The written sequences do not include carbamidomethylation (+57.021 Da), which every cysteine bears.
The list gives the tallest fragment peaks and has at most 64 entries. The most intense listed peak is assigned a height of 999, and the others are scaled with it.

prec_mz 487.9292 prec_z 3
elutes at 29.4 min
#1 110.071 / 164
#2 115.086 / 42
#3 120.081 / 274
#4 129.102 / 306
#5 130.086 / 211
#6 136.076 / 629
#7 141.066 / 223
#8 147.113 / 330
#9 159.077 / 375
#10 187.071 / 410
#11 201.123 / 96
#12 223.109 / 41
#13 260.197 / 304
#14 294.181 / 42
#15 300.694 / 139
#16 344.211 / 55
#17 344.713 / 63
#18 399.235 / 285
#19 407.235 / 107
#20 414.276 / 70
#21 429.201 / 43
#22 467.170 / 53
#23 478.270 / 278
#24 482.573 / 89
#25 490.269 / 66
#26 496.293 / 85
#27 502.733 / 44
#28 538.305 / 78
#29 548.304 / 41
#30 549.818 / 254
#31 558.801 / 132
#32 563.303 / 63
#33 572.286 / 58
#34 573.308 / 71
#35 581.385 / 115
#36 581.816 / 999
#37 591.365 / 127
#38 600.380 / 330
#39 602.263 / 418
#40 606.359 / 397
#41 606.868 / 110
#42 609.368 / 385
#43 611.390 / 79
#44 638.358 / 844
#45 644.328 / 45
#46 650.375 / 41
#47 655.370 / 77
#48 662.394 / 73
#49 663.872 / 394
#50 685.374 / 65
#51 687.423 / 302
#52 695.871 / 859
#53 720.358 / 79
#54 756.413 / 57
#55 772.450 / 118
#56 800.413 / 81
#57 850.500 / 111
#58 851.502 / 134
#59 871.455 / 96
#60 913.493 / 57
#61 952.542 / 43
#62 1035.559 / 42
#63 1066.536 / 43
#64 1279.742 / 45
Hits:
  ADISREQAIAM(ox)LK | 0.99
Modified residues: oxidation on M11
Chemical formula: C61H108N18O21S
Monoisotopic mass: 1460.7657 Da
Precursor mass error: +0.0 ppm
Intensity explained: 53%
Backbone bonds with an ion: 9 of 12
Observed mass: 1460.766 Da
Order taken from the database: R5-Q7, A8-I9
Interpreted peaks:
- y(1) +K, 147.113
- y(2) +L, 260.197
- y(3) +M(ox), 407.235
- y(4) +A, 478.270
- y(6) +AI, 662.394
- y(9)^2 +REQ, 538.305
- y(10)^2 +S, 581.816
- y(11)^2 +I, 638.358
- y(12)^2 +D, 695.871
- b(2) +AD, 187.071
- y(1)-H2O, 129.102
- y(1)-NH3, 130.086
- y(10)-CH4SO^2, 549.818
- y(10)-NH3^2, 573.308
- y(11)-CH4SO^2, 606.359
- y(12)-CH4SO^2, 663.872
- a(2), 159.077
- int. IS, 201.123

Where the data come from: Taxonomy: Homo sapiens. Peptides were produced with trypsin as the protease. Note that fragmentation was by HCD.